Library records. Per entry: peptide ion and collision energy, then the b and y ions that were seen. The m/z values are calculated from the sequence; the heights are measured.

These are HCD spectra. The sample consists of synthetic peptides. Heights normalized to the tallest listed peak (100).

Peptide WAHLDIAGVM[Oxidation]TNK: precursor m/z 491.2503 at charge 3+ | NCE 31
131.081	1	y2^2+
147.113	22	y1
198.095	1	b3^2+
255.123	8	y4^2+
258.124	3	b2
261.156	35	y2
304.657	14	y5^2+
312.150	22	b5^2+
333.168	5	y6^2+
362.203	29	y3
368.687	13	y7^2+
368.692	13	b6^2+
395.183	20	b3
432.722	1	b8^2+
508.267	10	b4
509.239	68	y4
607.814	2	y11^2+
608.307	22	y5
623.294	93	b5
665.329	94	y6
736.366	100	y7
736.378	100	b6
807.415	7	b7
849.450	2	y8
864.436	22	b8
963.505	2	b9
1077.561	5	y10

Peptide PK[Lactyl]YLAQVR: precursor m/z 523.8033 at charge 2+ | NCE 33
175.119	15	y1
274.187	2	y2
298.176	32	b2
402.246	5	y3
461.239	10	b3
473.283	19	y4
475.277	4	y7^2+
574.324	3	b4
586.367	32	y5
645.361	2	b5
749.430	100	y6
773.419	1	b6
949.547	47	y7

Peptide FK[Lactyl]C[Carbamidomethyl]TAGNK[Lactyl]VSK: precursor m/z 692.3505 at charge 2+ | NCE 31
147.113	15	y1
234.145	28	y2
333.213	14	y3
348.192	100	b2
438.743	1	y8^2+
533.329	6	y4
647.372	9	y5
704.394	35	y6
737.329	2	b6
775.431	42	y7
851.372	1	b7
876.479	55	y8

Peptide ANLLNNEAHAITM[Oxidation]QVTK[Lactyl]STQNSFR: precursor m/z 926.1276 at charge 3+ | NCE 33
175.119	25	y1
186.087	72	b2
299.171	39	b3
322.187	5	y2
409.219	13	y3
412.255	14	b4
523.262	12	y4
620.320	6	y10^2+
651.321	10	y5
752.369	23	y6
839.401	68	y7
969.491	6	b17^2+
1039.517	30	y8
1048.517	11	b10
1140.564	100	y9
1161.601	18	b11
1239.606	15	y21^2+
1239.633	15	y10
1367.691	14	y11

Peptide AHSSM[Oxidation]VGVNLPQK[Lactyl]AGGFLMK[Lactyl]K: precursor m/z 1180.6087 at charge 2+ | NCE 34
147.113	8	y1
209.103	78	b2
296.135	33	b3
347.229	55	y2
383.167	11	b4
478.269	34	y3
530.203	22	b5
591.353	18	y4
629.271	23	b6
686.293	17	b7
738.422	10	y5
785.361	23	b8
795.443	14	y6
852.465	45	y7
885.436	4	b17^2+
899.404	27	b9
923.502	32	y8
1012.488	40	b10
1123.618	24	y9
1251.677	5	y10
1348.729	100	y11
1461.813	15	y12
1575.856	16	y13
1731.946	13	y15
1831.015	5	y16

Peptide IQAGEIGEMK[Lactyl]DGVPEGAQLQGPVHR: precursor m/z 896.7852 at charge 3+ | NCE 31
175.119	72	y1
242.150	56	b2
312.178	15	y2
313.187	13	b3
370.208	12	b4
467.764	2	y8^2+
499.251	8	b5
503.283	1	y9^2+
508.299	13	y4
531.794	2	y10^2+
565.320	21	y5
596.315	4	y11^2+
644.841	30	y12^2+
693.379	18	y6
694.376	25	y13^2+
722.886	8	y14^2+
780.400	2	y15^2+
798.399	9	b8
806.463	16	y7
813.888	4	b15^2+
880.458	10	y16^2+
929.440	2	b9
934.522	4	y8
1005.559	9	y9
1039.010	15	y19^2+
1062.580	21	y10
1095.552	5	y20^2+
1129.556	1	b10
1139.555	3	b22^2+
1160.073	4	y21^2+
1188.584	2	y22^2+
1189.089	3	b23^2+
1191.623	6	y11
1224.103	15	y23^2+
1257.618	5	b24^2+
1288.132	1	y24^2+
1288.676	100	y12
1301.604	1	b12
1400.673	1	b13
1444.766	5	y14
1559.792	8	y15